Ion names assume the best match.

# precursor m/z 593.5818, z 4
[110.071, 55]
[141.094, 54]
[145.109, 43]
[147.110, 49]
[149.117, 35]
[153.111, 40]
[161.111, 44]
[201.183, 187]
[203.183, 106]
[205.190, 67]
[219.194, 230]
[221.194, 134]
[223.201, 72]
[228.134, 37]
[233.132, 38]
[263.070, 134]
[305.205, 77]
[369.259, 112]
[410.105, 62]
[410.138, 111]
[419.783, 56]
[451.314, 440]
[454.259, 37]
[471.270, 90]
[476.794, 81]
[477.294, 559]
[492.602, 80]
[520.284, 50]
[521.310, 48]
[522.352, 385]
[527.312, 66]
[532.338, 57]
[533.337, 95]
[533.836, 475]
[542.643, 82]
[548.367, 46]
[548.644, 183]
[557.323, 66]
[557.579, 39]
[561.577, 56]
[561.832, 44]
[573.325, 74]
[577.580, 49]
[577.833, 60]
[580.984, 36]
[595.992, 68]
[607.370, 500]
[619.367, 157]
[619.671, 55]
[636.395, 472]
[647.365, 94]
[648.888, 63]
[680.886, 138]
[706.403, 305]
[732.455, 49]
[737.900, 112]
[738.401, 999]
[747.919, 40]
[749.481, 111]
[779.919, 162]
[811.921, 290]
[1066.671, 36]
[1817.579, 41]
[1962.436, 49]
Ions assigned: y1 +K(+304.21) (451.314), y2 +A (522.352), y3 +N (636.395), y4 +I (749.481), b1²⁺ +(+304.21)-K(+304.21) (369.259), b2²⁺ +T (419.783), b3²⁺ +D (477.294), b4 +I (1066.671), b4²⁺ (533.836), b5²⁺ +F (607.370), b6²⁺ +M(+15.99) (680.886), b7²⁺ +D (738.401), b8²⁺ +M(+15.99) (811.921), y3-NH3 (619.367), y4-NH3 (732.455), p-CH4SO⁴⁺ (577.580), IN internal (228.134), M(+15.99)D internal (263.070), M(+15.99)DM(+15.99) internal (410.105), FM(+15.99)D internal (410.138), p-CH4SO⁴⁺ isotope (577.833)
Ranked matches:
#1 (+304.21)-K(+304.21)TDIFM(+15.99)DM(+15.99)INAK(+304.21) | 99%
Elemental formula: C83[13C]21H175N24[15N]3O30S2; Calculated monoisotopic mass: 2370.3055 Da; Mass error: -3.1 ppm; Share of listed intensity explained: 60%; Bonds covered: 11 of 11; Observed mass: 2370.298 Da; Order not fixed by the main ion series: none

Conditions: Sample from Phaeodactylum tricornutum. The data come from LTQ Orbitrap Velos.